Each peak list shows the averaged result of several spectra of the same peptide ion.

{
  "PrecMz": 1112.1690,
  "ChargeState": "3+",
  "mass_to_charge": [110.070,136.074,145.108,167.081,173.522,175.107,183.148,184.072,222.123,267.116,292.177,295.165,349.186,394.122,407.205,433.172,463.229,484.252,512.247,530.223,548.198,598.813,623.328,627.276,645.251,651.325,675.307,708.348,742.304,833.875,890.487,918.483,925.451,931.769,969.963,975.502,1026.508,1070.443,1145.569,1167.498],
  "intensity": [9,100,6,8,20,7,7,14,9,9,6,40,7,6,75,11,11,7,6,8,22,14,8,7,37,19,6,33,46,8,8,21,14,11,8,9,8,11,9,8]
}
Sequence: [iTRAQ4plex]-FDPFGPIGTS[Phospho]PPGPNPDHLPPPGYDDMYL
Confidence in the match: medium, 75%
Close rivals: [iTRAQ4plex]-FDPFGPIGT[Phospho]SPPGPNPDHLPPPGYDDMYL, very low, 15%
Explained peaks (first sequence): [(110.070, "Imm-H"), (136.074, "Imm-Y"), (145.108, "tag ion"), (292.177, "b1"), (295.165, "y2"), (349.186, "PPGP internal"), (394.122, "YDD internal"), (407.205, "b2"), (433.172, "PGYD internal"), (463.229, "PDHL internal"), (512.247, "PPPGY internal"), (530.223, "PPGYD internal"), (548.198, "PGYDD internal"), (623.328, "a4"), (627.276, "PPPGYD internal"), (645.251, "PPGYDD internal"), (651.325, "b4"), (708.348, "b5"), (890.487, "a7"), (918.483, "b7"), (975.502, "b8"), (1070.443, "y9"), (1145.569, "b10-H3PO4"), (1167.498, "y10")]

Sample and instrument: Source species: Plasmodium falciparum. Peptide fragmentation: HCD.